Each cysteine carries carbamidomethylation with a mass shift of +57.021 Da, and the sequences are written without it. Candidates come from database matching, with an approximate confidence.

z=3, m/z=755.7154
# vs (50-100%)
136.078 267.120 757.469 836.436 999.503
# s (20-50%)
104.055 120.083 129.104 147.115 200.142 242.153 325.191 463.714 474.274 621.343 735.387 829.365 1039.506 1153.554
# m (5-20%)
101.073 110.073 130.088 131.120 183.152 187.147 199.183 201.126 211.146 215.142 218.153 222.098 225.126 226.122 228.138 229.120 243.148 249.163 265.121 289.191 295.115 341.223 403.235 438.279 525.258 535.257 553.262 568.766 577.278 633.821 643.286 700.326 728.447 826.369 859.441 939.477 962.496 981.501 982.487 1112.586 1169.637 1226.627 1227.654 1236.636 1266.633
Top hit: MYNKYEPLNLYTNFANAAK (confident)
Matched intensity: 74%
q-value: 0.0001
Neutral mass: 2264.124 Da
Order not shown by the fragments: M1-Y2, N3-Y5
Peak assignments: {"836.436": "y8", "136.078": "immonium Y", "999.503": "y9", "267.120": "a2", "735.387": "y7", "829.365": "b6", "104.055": "immonium M", "325.191": "internal PLN", "120.083": "immonium F", "474.274": "y5", "621.343": "y6", "200.142": "y2-H2O", "129.104": "y1-H2O", "1153.554": "b9", "1039.506": "b8", "147.115": "y1", "463.714": "b7^2+", "403.235": "y4", "295.115": "b2", "577.278": "b9^2+", "201.126": "y2-NH3", "1112.586": "y10", "218.153": "y2", "228.138": "internal LN", "1226.627": "y11", "633.821": "b10^2+", "183.152": "internal PL-CO", "130.088": "y1-NH3", "981.501": "y9-H2O", "289.191": "y3", "341.223": "internal LNL", "1266.633": "b10", "535.257": "internal NKYE", "211.146": "internal PL", "438.279": "internal PLNL", "243.148": "internal NK", "265.121": "internal YT", "700.326": "b5", "568.766": "b9-NH3^2+"}

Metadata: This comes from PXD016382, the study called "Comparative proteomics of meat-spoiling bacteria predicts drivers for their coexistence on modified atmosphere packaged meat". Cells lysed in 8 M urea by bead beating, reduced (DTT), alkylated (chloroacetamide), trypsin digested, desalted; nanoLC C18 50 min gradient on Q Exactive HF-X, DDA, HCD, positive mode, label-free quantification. Sample details: material: bacterial cells; medium: meat simulation medium; time: exponential growth phase. Digestion was done with trypsin. Instrument: Q Exactive HF-X (fragmentation by HCD).